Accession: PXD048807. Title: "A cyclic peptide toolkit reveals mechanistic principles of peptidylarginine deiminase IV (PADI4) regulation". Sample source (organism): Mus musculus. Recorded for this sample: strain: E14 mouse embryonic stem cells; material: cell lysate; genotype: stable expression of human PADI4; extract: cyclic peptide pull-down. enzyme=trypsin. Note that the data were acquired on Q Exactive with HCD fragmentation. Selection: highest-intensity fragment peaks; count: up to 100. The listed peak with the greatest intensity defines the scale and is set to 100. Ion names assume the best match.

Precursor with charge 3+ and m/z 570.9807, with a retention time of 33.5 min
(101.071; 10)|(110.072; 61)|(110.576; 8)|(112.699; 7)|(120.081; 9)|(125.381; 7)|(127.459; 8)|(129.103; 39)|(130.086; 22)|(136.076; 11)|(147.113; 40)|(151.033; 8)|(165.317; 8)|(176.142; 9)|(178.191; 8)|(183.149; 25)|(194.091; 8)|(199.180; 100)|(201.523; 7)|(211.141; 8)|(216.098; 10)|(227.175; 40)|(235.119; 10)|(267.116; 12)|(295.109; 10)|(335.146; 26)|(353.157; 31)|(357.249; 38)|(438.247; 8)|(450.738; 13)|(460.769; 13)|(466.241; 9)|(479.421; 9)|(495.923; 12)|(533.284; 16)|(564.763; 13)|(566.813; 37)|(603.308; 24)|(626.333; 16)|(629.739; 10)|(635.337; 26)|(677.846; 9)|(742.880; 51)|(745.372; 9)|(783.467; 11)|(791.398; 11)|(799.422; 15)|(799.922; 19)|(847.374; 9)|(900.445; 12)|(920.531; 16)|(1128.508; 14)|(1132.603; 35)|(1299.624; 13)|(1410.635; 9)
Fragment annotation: y1+ (147.113) | y3+ (357.249) | y7+ (783.467) | y8+ (920.531) | y8++ (460.769) | y10+ (1132.603) | y10++ (566.813) | y11++ (635.337) | y13++ (742.880) | y14++ (799.422) | y14+++ (533.284) | b2+ (227.175) | b7+ (791.398) | b12++ (677.846) | y1-H2O+ (129.103) | y1-NH3+ (130.086) | a2+ (199.180) | internal SQ (216.098) | internal HP (235.119) | internal SQH-H2O (335.146) | internal SQH (353.157) | internal LSQH (466.241) | imm. Q (101.071) | imm. H (110.072) | y14++ 13C (799.922)
Shortlist:
#1 ILSQHPN(deam)HLQGQPIK	98%
Formula: C76H123N23O22
Error: -0.6 ppm
Matched intensity: 68%
Bond coverage: 8 of 14
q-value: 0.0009
From protein: Myb-binding protein 1A (Mybbp1a, Q7TPV4)
Taxon: Mus musculus